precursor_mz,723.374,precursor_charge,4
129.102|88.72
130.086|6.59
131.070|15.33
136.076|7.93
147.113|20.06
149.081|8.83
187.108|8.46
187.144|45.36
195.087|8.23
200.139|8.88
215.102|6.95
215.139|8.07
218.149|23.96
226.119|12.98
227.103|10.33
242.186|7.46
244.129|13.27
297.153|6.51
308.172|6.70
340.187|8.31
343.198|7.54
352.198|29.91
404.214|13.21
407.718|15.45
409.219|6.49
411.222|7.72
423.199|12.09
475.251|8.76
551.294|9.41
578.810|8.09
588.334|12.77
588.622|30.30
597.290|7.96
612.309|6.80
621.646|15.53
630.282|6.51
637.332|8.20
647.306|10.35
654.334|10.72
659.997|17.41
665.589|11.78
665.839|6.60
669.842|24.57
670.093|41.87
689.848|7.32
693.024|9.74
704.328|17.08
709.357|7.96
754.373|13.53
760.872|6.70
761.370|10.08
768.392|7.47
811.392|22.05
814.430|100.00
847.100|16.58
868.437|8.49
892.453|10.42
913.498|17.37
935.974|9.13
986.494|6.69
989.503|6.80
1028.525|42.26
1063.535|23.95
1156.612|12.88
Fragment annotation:
814.430	y8
129.102	y1-H2O
187.144	a2
1028.525	y10
670.093	y26++++ iso1
352.198	b3
669.842	y26++++
218.149	y2
1063.535	y21++
811.392	b16++
147.113	y1
659.997	b19+++
913.498	y9
847.100	y25+++
407.718	y8++
754.373	b15++
244.129	DK internal
404.214	y4
1156.612	y11
588.334	y6
423.199	HGLD internal
654.334	b13++
892.453	y17++
227.103	PE internal
693.024	b20+++
935.974	y18++
200.139	y2-H2O
475.251	y5
187.108	DV-CO internal
340.187	PEL internal
195.087	HG internal
637.332	b6
578.810	y11++
215.139	b2
597.290	PELAGE internal
709.357	y21+++
411.222	PELA internal
343.198	KDV internal
768.392	b22+++
242.186	LK internal
689.848	b14++
215.102	DV internal
989.503	b19++
308.172	LHG internal
986.494	y19++
130.086	y1-NH3
409.219	b4
Proposed sequence: TLHGLDKPGTSAEAENLKDVPELAGEAK
Confidence: very high
Mods: none; Chemical formula: C124H204N34O45; Theoretical neutral mass: 2889.4720 Da; Share of listed intensity explained: 81%; Bond coverage: 21 of 27

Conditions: Source species: Marchantia polymorpha. Protease used: trypsin. MS instrument: Orbitrap Exploris 480 | fragmentation: HCD.